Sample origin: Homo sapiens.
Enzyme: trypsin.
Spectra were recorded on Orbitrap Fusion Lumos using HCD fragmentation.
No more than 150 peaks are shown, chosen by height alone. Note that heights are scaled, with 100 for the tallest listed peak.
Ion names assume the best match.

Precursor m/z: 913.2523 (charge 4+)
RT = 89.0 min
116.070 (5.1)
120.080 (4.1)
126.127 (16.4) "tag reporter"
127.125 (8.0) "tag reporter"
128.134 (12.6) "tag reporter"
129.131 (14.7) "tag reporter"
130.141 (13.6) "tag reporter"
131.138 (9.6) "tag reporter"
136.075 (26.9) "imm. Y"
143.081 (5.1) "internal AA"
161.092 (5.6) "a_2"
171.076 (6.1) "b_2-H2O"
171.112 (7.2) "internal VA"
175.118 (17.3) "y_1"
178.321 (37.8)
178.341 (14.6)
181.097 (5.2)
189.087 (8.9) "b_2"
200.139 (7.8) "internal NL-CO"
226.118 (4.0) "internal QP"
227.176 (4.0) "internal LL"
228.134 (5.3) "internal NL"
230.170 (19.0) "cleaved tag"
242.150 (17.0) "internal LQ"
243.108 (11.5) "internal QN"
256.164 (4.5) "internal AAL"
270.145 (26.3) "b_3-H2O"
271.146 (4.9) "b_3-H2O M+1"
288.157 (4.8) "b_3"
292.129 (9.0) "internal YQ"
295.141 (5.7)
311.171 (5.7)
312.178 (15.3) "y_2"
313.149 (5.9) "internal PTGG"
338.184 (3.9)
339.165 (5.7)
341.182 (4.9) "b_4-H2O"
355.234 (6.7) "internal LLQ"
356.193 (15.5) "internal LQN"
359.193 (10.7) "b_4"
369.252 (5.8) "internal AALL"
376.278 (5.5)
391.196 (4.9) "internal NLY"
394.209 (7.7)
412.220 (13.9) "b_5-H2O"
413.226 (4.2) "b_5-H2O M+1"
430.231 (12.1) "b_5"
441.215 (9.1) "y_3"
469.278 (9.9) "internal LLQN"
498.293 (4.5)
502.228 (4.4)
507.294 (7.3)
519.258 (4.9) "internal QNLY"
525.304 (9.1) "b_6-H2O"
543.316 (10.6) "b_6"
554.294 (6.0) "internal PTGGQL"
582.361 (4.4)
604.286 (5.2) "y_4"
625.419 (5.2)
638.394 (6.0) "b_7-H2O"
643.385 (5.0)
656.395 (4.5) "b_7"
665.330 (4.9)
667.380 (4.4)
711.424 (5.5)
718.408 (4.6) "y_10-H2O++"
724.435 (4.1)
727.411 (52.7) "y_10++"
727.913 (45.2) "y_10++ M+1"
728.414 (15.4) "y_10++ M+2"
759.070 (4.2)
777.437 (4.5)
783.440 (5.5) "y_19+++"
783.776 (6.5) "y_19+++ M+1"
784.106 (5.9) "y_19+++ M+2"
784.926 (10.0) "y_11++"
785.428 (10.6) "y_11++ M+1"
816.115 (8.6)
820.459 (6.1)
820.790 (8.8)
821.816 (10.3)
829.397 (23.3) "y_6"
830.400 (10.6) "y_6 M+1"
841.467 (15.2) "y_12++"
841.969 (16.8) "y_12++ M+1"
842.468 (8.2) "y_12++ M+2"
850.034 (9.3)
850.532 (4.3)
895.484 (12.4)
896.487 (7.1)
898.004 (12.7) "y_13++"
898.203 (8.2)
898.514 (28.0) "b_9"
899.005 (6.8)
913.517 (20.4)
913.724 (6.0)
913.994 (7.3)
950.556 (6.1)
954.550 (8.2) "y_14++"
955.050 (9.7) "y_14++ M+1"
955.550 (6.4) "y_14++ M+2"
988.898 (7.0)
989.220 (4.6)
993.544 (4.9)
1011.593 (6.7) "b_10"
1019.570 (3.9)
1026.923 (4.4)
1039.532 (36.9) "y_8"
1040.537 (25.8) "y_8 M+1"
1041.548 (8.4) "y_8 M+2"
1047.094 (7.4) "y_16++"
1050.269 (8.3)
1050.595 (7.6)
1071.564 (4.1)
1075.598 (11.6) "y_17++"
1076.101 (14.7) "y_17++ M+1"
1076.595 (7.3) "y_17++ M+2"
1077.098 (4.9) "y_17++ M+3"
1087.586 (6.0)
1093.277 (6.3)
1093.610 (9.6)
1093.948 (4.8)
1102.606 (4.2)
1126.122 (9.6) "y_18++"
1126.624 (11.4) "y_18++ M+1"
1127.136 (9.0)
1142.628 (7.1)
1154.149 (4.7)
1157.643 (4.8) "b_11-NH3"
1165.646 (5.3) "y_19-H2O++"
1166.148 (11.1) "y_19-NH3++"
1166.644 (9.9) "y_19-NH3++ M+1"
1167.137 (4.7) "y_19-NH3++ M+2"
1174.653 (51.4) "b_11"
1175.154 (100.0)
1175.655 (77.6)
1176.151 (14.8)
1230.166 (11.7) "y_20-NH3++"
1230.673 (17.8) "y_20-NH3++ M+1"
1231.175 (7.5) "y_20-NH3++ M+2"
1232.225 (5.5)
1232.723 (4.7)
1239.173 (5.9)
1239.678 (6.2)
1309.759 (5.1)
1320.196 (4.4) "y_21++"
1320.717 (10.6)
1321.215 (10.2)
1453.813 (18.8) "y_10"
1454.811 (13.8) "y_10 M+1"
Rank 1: STVAALLQNLYQPTGGQLLLDGK(+229.16)PLPQYEHR
Confidence in the match: 0.99
Calculated mass: 3648.9831 Da | Explained intensity: 63% | Bond coverage: 24 of 30 | Protein: Antigen peptide transporter 1 (TAP1, Q03518) | Position in protein: 545-575 | Protein's organism: Homo sapiens | Measured neutral mass: 3648.980 Da | Order taken from the database: S1-T2, Q8-N9, G16-Q17, G22-K23, P24-L25, P26-Q27